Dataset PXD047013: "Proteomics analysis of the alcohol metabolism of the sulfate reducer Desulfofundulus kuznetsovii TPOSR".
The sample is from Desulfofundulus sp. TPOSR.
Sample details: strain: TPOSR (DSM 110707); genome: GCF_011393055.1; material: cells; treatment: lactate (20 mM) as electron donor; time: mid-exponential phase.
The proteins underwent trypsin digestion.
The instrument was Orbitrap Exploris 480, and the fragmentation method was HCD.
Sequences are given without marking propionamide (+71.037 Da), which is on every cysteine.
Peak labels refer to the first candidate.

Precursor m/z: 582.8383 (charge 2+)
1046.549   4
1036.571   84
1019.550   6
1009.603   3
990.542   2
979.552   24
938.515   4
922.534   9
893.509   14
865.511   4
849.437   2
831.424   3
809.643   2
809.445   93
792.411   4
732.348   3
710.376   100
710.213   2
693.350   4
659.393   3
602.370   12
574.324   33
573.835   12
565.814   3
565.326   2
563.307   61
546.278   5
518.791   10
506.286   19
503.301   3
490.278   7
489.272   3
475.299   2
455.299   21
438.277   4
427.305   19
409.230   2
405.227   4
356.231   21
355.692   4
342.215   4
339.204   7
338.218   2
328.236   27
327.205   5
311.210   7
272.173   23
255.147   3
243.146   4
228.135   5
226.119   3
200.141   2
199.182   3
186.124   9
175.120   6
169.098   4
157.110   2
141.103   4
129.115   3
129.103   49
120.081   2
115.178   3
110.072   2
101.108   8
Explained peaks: y1 +R = 175.120; y2 +P = 272.173; y3 +H = 409.230; y4 +P = 506.286; y5 +G = 563.307; y6 +F = 710.376; y6++ = 355.692; y7 +V = 809.445; y7++ = 405.227; y8 +I = 922.534; y9 +G = 979.552; y9++ = 490.278; y10 +G = 1036.571; y10++ = 518.791; b2 +KG = 186.124; b3 +G = 243.146; b4 +I = 356.231; b5 +V = 455.299; b6 +F = 602.370; b7 +G = 659.393; b9 +PH = 893.509; y1-H2O = 157.110; y2-NH3 = 255.147; y5-NH3 = 546.278; y6-NH3 = 693.350; y7-NH3 = 792.411; y10-NH3 = 1019.550; b2-NH3 = 169.098; b3-NH3 = 226.119; b4-H2O = 338.218; b4-NH3 = 339.204; b5-NH3 = 438.277; a1 = 101.108; a4 = 328.236; a5 = 427.305; a9 = 865.511; precursor-H2O++ = 573.835; precursor-NH3++ = 574.324; internal GGI = 228.135; internal GGIV = 327.205; immonium H = 110.072; immonium F = 120.081; immonium R = 129.115
What it could be:
- KGGIVFGPHPR (confidence 0.99)
Chemical formula: C54H85N17O12
Share of listed intensity explained: 86%
Bond coverage: 10 of 10
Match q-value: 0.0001
Precursor neutral mass: 1163.662 Da
Order taken from the database: none